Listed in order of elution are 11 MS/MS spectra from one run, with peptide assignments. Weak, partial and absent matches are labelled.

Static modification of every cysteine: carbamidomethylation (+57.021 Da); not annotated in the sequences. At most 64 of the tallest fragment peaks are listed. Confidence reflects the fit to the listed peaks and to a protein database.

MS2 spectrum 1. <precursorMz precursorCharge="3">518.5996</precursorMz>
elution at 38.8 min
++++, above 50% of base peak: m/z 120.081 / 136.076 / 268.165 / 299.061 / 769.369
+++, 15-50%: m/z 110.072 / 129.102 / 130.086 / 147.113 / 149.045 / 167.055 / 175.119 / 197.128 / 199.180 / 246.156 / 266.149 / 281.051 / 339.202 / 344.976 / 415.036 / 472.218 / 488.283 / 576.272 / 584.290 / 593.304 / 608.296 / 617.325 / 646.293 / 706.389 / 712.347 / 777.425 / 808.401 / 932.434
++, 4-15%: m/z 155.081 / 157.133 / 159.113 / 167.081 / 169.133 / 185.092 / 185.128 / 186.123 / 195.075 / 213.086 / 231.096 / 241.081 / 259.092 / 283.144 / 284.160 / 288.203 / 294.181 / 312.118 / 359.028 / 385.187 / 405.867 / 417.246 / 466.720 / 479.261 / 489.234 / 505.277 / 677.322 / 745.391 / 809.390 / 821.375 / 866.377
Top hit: [Delta:H(2)C(2)]-LGAAPSVYGGAGGHGTR, probability 0.90
Mass error: +1.5 ppm
Stretches of unproven order: L1-G2, P5-V7, G10-A11, G12-T16
Peak annotations:
- y1, 175.119
- y6, 584.290
- y8, 712.347
- y9, 769.369
- y9++, 385.187
- y10, 932.434
- y10++, 466.720
- y13++, 608.296
- b2, 197.128
- b3, 268.165
- b4, 339.202
- b6-H2O, 505.277
- a2, 169.133
- internal PSV-H2O, 266.149
- internal PSV, 284.160
- imm. H, 110.072
- imm. Y, 136.076

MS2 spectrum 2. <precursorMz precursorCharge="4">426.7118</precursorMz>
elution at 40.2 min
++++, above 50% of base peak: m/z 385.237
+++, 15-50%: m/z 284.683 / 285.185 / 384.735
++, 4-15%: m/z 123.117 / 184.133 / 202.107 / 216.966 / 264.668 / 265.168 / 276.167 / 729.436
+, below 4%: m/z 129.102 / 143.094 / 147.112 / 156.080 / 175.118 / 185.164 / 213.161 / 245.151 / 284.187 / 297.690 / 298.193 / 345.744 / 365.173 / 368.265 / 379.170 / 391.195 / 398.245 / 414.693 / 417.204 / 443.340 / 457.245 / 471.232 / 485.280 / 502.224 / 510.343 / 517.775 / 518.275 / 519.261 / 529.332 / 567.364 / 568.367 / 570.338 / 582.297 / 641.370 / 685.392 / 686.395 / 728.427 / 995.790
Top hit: NPVHN[Deamidated]GHALLMQDTR, probability 0.70; else N[Deamidated]PVHNGHALLMQDTR, probability 0.10
Peak annotations under the best match:
- y1, 175.118
- y2, 276.167
- y3, 391.195
- y4, 519.261
- b7++, 379.170
- b8++, 414.693
- b9++, 471.232
- y4-NH3, 502.224

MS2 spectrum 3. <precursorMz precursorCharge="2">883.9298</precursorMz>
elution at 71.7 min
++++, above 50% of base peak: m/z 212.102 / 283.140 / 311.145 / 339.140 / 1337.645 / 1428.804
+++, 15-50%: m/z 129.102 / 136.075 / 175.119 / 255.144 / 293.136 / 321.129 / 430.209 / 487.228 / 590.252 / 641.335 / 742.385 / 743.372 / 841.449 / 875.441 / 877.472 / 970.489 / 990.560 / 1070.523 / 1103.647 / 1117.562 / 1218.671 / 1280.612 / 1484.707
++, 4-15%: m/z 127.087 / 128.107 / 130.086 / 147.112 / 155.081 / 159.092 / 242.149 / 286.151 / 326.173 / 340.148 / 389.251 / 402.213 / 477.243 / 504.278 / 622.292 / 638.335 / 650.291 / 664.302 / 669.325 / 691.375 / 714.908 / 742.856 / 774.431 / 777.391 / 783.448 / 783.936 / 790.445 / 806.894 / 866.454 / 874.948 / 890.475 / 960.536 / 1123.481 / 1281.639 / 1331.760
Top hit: [Delta:H(2)C(2)]-GAGAFGYFEVTHDITR, probability 0.90
Mass error: +1.5 ppm
Stretches of unproven order: G1-A2, I14-T15
Peak annotations:
- y1, 175.119
- y3, 389.251
- y4, 504.278
- y5, 641.335
- y6, 742.385
- y7, 841.449
- y8, 970.489
- y9, 1117.562
- y10, 1280.612
- y11, 1337.645
- y11++, 669.325
- y12, 1484.707
- y12++, 742.856
- y14++, 806.894
- b2, 155.081
- b3, 212.102
- b4, 283.140
- b5, 430.209
- b6, 487.228
- b7, 650.291
- a2, 127.087
- a4, 255.144
- a5, 402.213
- imm. Y, 136.075

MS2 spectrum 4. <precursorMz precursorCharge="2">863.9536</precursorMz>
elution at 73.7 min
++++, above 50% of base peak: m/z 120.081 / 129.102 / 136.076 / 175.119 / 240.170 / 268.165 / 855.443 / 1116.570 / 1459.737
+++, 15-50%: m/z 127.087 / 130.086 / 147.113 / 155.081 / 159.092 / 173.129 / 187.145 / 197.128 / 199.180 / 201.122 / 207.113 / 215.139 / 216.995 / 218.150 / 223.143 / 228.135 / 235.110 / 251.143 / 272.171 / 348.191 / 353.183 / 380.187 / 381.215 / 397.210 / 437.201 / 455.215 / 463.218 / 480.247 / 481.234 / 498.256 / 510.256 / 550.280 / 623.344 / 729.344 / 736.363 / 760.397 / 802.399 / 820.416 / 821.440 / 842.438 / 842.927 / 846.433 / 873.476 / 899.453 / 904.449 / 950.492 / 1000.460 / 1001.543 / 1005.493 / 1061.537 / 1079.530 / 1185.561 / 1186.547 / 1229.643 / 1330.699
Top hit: [Delta:H(2)C(2)]-QLETIDQLHLEYAK, probability 0.90
Mass error: -0.6 ppm
Stretches of unproven order: none
Peak annotations:
- y1, 147.113
- y2, 218.150
- y3, 381.215
- y4, 510.256
- y5, 623.344
- y6, 760.397
- y7, 873.476
- y8, 1001.543
- y9, 1116.570
- y10, 1229.643
- y11, 1330.699
- y12, 1459.737
- b1, 155.081
- b2, 268.165
- b3, 397.210
- b4, 498.256
- y1-H2O, 129.102
- y1-NH3, 130.086
- y2-NH3, 201.122
- y9-NH3++, 550.280
- b2-NH3, 251.143
- b3-NH3, 380.187
- b4-H2O, 480.247
- b4-NH3, 481.234
- b8-NH3, 950.492
- a1, 127.087
- a2, 240.170
- prec-NH3++, 855.443
- internal TI-CO, 187.145
- internal TI-H2O, 197.128
- internal YA-CO, 207.113
- internal TI, 215.139
- internal YA, 235.110
- imm. Y, 136.076

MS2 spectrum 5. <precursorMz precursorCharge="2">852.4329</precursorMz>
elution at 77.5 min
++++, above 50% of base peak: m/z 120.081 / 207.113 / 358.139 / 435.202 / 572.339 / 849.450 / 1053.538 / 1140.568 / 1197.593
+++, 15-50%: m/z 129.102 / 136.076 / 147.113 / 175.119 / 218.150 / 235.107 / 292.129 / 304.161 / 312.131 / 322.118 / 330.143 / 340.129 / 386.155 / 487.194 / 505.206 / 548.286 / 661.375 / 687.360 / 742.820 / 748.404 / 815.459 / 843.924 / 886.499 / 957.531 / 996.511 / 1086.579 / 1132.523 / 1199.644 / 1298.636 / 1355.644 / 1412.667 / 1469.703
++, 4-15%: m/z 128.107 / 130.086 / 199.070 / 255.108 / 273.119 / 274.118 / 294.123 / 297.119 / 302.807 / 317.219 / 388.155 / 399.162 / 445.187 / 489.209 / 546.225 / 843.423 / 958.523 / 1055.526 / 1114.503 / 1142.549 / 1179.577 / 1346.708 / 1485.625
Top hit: [Acetyl]-EWFLEAAKDPSAVAK, probability 0.65
Peak annotations:
- y1, 147.113
- y2, 218.150
- y3, 317.219
- y6, 572.339
- y7, 687.360
- y8, 815.459
- y9, 886.499
- y10, 957.531
- y11, 1086.579
- y12, 1199.644
- y13, 1346.708
- b2, 358.139
- b3, 505.206
- b9, 1132.523
- y1-H2O, 129.102
- y1-NH3, 130.086
- b2-H2O, 340.129
- b3-H2O, 487.194
- b9-H2O, 1114.503
- b13-NH3, 1469.703
- a2, 330.143
- prec-H2O++, 843.423
- prec-NH3++, 843.924
- imm. F, 120.081

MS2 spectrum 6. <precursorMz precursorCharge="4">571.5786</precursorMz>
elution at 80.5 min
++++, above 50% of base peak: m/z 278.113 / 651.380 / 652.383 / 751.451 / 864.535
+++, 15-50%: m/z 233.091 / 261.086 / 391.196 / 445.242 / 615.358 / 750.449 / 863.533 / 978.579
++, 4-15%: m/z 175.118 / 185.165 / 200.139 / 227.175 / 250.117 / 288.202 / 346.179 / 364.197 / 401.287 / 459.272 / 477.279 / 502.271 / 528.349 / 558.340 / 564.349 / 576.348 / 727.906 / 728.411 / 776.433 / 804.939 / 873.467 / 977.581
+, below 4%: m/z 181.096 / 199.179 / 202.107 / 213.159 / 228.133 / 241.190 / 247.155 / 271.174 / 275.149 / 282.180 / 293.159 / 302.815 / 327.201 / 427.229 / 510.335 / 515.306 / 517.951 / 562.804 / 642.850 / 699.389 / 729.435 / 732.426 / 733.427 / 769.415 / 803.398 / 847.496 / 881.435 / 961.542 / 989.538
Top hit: [Acetyl]-LHALVVGPGLGRDDLLLNNVR, probability 0.85
Mass error: -0.3 ppm
Stretches of unproven order: L1-H2, G11-L16, N18-V20
Peak annotations:
- y1, 175.118
- y4, 502.271
- y5, 615.358
- y11++, 642.850
- y12++, 699.389
- y13++, 727.906
- y14++, 776.433
- y14+++, 517.951
- y15++, 804.939
- b2, 293.159
- b3, 364.197
- b4, 477.279
- b5, 576.348
- b7, 732.426
- b2-H2O, 275.149
- b4-H2O, 459.272
- b5-H2O, 558.340
- b15-H2O++, 769.415
- y13++ M+1, 728.411

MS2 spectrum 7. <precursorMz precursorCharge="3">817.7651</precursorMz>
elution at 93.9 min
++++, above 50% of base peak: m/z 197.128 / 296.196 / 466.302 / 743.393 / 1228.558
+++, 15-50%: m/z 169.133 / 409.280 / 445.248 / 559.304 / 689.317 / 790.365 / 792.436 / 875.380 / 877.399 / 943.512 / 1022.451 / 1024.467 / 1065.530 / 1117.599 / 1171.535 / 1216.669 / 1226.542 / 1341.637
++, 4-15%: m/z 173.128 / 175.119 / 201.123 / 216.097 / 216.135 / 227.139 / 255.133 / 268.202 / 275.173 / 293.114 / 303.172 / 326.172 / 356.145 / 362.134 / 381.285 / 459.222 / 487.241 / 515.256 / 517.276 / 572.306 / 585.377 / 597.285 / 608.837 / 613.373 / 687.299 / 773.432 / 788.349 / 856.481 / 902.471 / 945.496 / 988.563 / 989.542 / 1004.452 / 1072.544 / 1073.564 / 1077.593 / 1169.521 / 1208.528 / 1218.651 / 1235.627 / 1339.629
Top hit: unknown

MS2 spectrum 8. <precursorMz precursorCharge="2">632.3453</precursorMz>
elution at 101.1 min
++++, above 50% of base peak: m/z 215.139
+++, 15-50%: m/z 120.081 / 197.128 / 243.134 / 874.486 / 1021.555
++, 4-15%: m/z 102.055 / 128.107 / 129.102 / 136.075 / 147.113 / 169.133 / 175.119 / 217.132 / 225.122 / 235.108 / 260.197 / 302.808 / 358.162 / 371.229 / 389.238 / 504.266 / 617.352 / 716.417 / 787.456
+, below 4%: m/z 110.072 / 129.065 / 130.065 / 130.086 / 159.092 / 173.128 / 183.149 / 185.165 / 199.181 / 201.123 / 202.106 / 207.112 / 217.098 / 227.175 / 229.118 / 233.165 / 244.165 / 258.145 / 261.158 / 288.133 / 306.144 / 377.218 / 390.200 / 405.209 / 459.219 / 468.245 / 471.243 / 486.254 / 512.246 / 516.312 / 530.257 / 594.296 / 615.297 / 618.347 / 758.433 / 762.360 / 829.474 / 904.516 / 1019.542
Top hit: [Acetyl]-SIFSAVLDELK, probability 0.85
Mass error: +0.2 ppm
Stretches of unproven order: S1-I2
Peak annotations:
- y1, 147.113
- y2, 260.197
- y3, 389.238
- y4, 504.266
- y5, 617.352
- y6, 716.417
- y7, 787.456
- y8, 874.486
- y9, 1021.555
- b2, 243.134
- b3, 390.200
- y1-H2O, 129.102
- y1-NH3, 130.086
- y3-H2O, 371.229
- y4-H2O, 486.254
- b2-H2O, 225.122
- b4-H2O, 459.219
- b5-H2O, 530.257
- a1, 102.055
- a2, 215.139
- internal LD-CO, 201.123
- internal FS-CO, 207.112
- internal FS-H2O, 217.098
- internal LD, 229.118
- internal IF-CO, 233.165
- internal FS, 235.108
- internal SAV, 258.145
- internal IF, 261.158
- internal FSA-H2O, 288.133
- internal FSA, 306.144
- internal LDE, 358.162
- internal FSAV, 405.209
- internal LDEL, 471.243
- imm. F, 120.081

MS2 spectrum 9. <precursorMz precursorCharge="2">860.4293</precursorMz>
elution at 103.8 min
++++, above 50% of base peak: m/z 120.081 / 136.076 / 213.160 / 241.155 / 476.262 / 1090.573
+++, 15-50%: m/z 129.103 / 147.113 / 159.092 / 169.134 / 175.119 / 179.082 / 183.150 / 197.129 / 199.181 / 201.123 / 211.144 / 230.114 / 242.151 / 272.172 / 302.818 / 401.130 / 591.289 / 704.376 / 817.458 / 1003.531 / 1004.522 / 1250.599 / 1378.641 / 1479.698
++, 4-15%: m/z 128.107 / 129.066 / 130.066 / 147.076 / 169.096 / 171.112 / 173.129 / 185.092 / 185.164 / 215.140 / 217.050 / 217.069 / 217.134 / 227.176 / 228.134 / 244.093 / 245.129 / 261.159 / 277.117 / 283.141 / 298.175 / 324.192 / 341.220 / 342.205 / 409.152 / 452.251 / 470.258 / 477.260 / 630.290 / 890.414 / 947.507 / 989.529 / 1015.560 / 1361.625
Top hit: [Delta:H(2)C(2)]-TLTQCSWLLDGFPR, probability 0.80
Peak annotations:
- y1, 175.119
- y2, 272.172
- y4, 476.262
- y5, 591.289
- y6, 704.376
- y7, 817.458
- y8, 1003.531
- y9, 1090.573
- y10, 1250.599
- y11, 1378.641
- y12, 1479.698
- b2, 241.155
- b3, 342.205
- b4, 470.258
- b5, 630.290
- y11-NH3, 1361.625
- b3-H2O, 324.192
- b4-H2O, 452.251
- a2, 213.160
- internal LT-H2O, 197.129
- internal LL-CO, 199.181
- internal LT, 215.140
- internal FP-CO, 217.134
- internal LL, 227.176
- internal TQ, 230.114
- internal FP, 245.129
- imm. F, 120.081
- imm. W, 159.092

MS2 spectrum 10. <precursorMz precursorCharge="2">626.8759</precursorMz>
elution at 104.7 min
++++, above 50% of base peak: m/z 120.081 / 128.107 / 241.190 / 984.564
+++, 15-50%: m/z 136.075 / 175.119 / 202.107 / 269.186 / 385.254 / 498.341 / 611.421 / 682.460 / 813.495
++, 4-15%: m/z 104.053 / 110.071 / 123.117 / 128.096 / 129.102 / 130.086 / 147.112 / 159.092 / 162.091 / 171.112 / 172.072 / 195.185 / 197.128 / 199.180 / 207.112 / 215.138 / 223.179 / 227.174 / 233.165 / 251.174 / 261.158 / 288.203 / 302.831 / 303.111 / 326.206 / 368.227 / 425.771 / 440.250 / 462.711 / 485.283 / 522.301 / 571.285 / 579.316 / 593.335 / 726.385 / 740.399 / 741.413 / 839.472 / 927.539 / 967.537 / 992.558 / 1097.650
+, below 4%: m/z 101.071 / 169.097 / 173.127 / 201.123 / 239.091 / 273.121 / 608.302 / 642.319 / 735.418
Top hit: [Acetyl]-LIGNMALLPLR, probability 0.85
Mass error: -0.1 ppm
Stretches of unproven order: none
Peak annotations:
- y1, 175.119
- y2, 288.203
- y3, 385.254
- y4, 498.341
- y5, 611.421
- y6, 682.460
- y7, 813.495
- y8, 927.539
- y9, 984.564
- y10, 1097.650
- b2, 269.186
- b3, 326.206
- b4, 440.250
- b5, 571.285
- b6, 642.319
- y3-NH3, 368.227
- y9-NH3, 967.537
- b2-H2O, 251.174
- a1, 128.107
- a2, 241.190
- internal IG, 171.112
- internal GN, 172.072
- internal LL-CO, 199.180
- internal LL, 227.174
- internal GNM, 303.111
- imm. M, 104.053

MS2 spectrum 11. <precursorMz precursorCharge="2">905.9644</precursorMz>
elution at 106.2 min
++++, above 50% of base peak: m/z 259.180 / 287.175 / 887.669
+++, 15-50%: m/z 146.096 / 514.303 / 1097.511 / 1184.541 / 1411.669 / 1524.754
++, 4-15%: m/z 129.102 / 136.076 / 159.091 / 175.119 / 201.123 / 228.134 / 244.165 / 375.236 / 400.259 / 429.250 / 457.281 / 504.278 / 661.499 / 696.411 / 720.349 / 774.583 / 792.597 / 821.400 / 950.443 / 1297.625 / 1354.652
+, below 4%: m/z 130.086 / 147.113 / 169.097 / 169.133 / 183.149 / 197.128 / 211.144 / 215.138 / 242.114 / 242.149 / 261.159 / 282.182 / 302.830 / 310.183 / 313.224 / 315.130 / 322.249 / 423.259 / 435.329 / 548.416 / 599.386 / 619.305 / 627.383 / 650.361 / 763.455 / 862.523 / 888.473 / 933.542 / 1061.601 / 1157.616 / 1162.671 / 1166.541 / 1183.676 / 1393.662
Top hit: [Delta:H(2)C(2)]-LFIGGLSFETTDESLR, probability 0.85
Mass error: -0.3 ppm
Stretches of unproven order: L1-F2, S14-L15
Peak annotations:
- y1, 175.119
- y3, 375.236
- y4, 504.278
- y5, 619.305
- y6, 720.349
- y7, 821.400
- y8, 950.443
- y9, 1097.511
- y10, 1184.541
- y11, 1297.625
- y12, 1354.652
- y13, 1411.669
- y14, 1524.754
- b2, 287.175
- b3, 400.259
- b4, 457.281
- b5, 514.303
- b6, 627.383
- y10-H2O, 1166.541
- y13-H2O, 1393.662
- b7-H2O, 696.411
- a2, 259.180
- internal LS, 201.123
- internal IGG, 228.134
- internal FI, 261.159

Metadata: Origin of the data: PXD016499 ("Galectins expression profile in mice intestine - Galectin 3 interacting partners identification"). Species: Mus musculus. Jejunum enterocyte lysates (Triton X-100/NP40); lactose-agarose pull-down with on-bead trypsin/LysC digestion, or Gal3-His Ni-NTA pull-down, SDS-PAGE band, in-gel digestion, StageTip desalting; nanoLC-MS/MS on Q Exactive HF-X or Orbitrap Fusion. Sample conditions: strain: C57BL/6; material: jejunum enterocytes. Cleavage enzyme: trypsin. The data were collected using HCD fragmentation.